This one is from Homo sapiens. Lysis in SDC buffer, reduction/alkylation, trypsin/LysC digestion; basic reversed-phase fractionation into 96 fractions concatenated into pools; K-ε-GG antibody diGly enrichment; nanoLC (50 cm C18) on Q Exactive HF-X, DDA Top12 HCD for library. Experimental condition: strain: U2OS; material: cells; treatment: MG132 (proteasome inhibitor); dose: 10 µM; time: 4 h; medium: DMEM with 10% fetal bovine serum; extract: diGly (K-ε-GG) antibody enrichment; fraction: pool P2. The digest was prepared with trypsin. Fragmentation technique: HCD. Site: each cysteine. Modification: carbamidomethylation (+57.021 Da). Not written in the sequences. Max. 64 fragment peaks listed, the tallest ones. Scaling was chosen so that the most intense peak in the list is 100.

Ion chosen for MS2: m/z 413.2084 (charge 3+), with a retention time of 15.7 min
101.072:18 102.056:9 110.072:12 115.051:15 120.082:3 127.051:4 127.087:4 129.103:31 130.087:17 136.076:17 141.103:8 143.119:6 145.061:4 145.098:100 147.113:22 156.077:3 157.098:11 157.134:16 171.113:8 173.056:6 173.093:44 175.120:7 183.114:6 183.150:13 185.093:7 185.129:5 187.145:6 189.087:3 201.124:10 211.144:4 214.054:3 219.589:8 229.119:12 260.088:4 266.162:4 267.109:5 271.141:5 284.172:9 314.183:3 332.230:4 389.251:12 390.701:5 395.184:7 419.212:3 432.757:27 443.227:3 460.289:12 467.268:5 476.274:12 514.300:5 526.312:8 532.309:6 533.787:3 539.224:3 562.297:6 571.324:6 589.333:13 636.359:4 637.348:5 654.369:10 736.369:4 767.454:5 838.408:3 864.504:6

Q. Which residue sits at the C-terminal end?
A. Lysine [K].

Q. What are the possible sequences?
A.
1. TALDTM(ox)EAK(gg)K (prob. 99%)

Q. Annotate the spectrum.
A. 102.056: imm(E), 129.103: y1-H2O, 130.087: y1-NH3, 145.098: a2, 147.113: y1, 173.093: b2, 389.251: y2, 419.212: y6++, 443.227: internal EAK(gg), 460.289: y3, 571.324: y4-H2O, 589.333: y4, 736.369: y5

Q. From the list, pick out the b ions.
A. b2.